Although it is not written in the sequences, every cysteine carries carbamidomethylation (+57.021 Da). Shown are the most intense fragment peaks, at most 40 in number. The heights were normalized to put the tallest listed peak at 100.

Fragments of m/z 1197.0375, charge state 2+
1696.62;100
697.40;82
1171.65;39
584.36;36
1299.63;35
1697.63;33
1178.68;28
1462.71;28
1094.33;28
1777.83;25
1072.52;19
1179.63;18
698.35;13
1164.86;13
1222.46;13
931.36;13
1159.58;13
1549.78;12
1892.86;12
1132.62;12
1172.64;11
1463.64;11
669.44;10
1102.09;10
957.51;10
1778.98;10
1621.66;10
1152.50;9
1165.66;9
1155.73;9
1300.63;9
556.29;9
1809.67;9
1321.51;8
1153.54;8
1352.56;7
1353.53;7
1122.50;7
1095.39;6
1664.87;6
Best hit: NRLAEIPYDVQYSDIDYM(ox)DG
Est. probability: 99%
Not ruled out: none in contention
Molecular formula: C104H153N25O38S
Precursor mass error: +3.1 ppm
Intensity explained: 82%
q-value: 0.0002
Cleavage: one end was not made by the enzyme
Order not fixed by the main ion series: N1-E5, P7-Y8, Y17-M18
Labelled peaks: 556.29: a5, 584.36: b5, 669.44: a6, 697.40: b6, 698.35: b6 13C, 931.36: y8, 957.51: b8, 1072.52: b9, 1094.33: y9, 1095.39: y9 13C, 1102.09: b18++, 1159.58: b19++, 1171.65: b10, 1172.64: b10 13C, 1222.46: y10, 1299.63: b11, 1300.63: b11 13C, 1321.51: y11, 1462.71: b12, 1463.64: b12 13C, 1549.78: b13, 1664.87: b14, 1696.62: y14, 1697.63: y14 13C, 1777.83: b15, 1778.98: b15 13C, 1809.67: y15, 1892.86: b16

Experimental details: Recorded for this sample: run type: standard; material: synthetic tryptic peptide pool. Note that the data were acquired on Orbitrap Fusion ETD with CID fragmentation. Expect fragment mass errors of up to 0.5 m/z. Material: synthetic peptides.